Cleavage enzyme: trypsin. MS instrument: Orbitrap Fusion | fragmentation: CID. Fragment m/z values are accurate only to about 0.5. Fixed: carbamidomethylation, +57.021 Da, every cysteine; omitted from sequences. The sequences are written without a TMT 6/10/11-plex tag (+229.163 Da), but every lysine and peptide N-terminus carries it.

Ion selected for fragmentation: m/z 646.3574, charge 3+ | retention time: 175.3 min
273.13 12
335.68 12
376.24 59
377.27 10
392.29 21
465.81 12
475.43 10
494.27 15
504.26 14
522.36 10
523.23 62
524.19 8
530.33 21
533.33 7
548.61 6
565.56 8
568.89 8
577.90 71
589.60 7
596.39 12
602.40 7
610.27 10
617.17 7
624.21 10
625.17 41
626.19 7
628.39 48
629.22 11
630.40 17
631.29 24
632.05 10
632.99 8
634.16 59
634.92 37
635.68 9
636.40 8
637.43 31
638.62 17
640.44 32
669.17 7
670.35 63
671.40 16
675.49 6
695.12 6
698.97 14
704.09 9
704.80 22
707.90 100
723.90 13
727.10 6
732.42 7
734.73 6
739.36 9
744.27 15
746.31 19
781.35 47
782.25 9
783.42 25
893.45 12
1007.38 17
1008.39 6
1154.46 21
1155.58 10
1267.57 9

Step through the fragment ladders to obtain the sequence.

Precursor record: m/z 646.3574 | charge 3+ | neutral mass 1936.050 Da.

y series, read from the C-terminus, beginning at water plus a proton (19.018):
y1 376.24: +357.22 = K(+229.16)
y2 523.23: +146.99 = F
y3 670.35: +147.12 = possibly F, or M(+15.99)
y4 783.42: +113.07 = L/I
How far from the last y ion to MH+? 1153.64 = residues not identified by this step

The b ions, taken from the N-terminus, build up from a proton (1.007):
b 675.49: +674.48 = residues not identified by this step
b 746.31: +70.82 = A
b 893.45: +147.14 = F
b 1007.38: +113.93 = possibly N, or G + G
b 1154.46: +147.08 = F
b 1267.57: +113.11 = L/I
The whole peptide (MH+ - H2O) lies 651.48 above the last b ion, matching residues not identified by this step

Putting the steps together: {674.48}AF{113.93}FL{147.12}FK. This is not a full sequence. Each L may be isoleucine.

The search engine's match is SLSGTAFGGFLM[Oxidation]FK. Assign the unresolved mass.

[TMT6plex]-SLSGT accounts for the 674.48 gap (calc. 674.380).
GG accounts for the 113.93 gap (calc. 114.043).
M[Oxidation] accounts for the 147.12 gap (calc. 147.035).
Whole peptide: calculated 1936.053 Da, measured 1936.050.

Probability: 99%
Ions assigned: 335.68 y3²⁺; 376.24 y1; 377.27 y1 13C; 392.29 y4²⁺; 465.81 y5²⁺; 494.27 y6²⁺; 504.26 b9²⁺; 523.23 y2; 524.19 y2 13C; 568.89 b10-H2O²⁺; 577.90 b10²⁺; 596.39 y8²⁺; 625.17 b11-H2O²⁺; 634.16 b11²⁺; 640.44 precursor-H2O³⁺; 670.35 y3; 671.40 y3 13C; 675.49 b5; 698.97 b12-H2O²⁺; 707.90 b12²⁺; 746.31 b6; 781.35 b13²⁺; 783.42 y4; 893.45 b7; 1007.38 b9; 1008.39 b9 13C; 1154.46 b10; 1155.58 b10 13C; 1267.57 b11